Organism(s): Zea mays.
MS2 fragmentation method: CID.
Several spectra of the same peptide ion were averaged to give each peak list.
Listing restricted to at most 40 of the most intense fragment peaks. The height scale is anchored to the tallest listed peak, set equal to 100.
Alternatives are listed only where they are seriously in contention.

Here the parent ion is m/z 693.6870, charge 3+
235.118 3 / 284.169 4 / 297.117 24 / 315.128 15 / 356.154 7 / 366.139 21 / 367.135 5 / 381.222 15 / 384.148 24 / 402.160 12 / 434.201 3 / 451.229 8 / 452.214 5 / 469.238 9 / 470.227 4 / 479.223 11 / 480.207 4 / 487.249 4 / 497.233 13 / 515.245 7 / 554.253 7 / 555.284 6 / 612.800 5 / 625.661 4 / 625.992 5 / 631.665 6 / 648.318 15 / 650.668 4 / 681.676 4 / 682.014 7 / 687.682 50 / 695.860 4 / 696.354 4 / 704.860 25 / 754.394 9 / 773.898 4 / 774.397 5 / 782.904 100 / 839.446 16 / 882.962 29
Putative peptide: EGQSIGVIADGEDKNGKPHK
Chance of being right: 99%
Formula: C87H143N27O32 | Matched intensity: 81% | Bond coverage: 12 of 19
Assigned peaks: y15++ at 782.904, prec-H2O+++ at 687.682, y17++ at 882.962, y13++ at 704.860, b4-H2O at 384.148, b3-H2O at 297.117, y16++ at 839.446, y12++ at 648.318, y3 at 381.222, b3 at 315.128, b5-H2O at 497.233, b4 at 402.160, y14++ at 754.394, b5 at 515.245, b6-H2O at 554.253, y10++ at 555.284, y18+++ at 631.665, y15-NH3++ at 774.397, y11++ at 612.800, y15-H2O++ at 773.898, y13-H2O++ 13C at 696.354, a5 at 487.249, y13-H2O++ at 695.860, y2 at 284.169, y19+++ at 650.668, internal-PH at 235.118